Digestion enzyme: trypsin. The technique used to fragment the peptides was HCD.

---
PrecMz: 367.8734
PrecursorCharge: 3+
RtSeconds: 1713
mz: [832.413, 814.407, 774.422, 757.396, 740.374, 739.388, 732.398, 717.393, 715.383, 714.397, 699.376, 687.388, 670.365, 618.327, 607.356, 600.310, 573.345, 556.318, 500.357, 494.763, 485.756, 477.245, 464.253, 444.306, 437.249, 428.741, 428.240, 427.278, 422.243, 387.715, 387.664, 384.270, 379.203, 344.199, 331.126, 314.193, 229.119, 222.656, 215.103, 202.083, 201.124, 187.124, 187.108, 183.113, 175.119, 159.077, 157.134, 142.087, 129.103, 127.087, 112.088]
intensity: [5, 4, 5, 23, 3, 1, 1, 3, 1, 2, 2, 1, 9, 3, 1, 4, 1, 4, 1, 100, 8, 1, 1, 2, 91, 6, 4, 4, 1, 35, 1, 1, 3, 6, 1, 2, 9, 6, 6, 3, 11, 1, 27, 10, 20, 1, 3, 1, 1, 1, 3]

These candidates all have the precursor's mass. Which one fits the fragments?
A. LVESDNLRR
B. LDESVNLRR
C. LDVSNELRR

The answer is C, LDVSNELRR.

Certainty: near certain
Labelled peaks: 112.088 imm(R-NH3) | 175.119 y1 | 187.108 VS internal | 201.124 a2 | 202.083 SN internal | 215.103 DV internal | 222.656 y3^2+ | 229.119 b2 | 314.193 y2-NH3 | 331.126 SNE internal | 344.199 y5^2+ | 379.203 y6-NH3^2+ | 387.715 y6^2+ | 427.278 y3-NH3 | 428.240 y7-H2O^2+ | 437.249 y7^2+ | 444.306 y3 | 464.253 b8^2+ | 485.756 y8-H2O^2+ | 494.763 y8^2+ | 556.318 y4-NH3 | 573.345 y4 | 670.365 y5-NH3 | 687.388 y5 | 757.396 y6-NH3 | 774.422 y6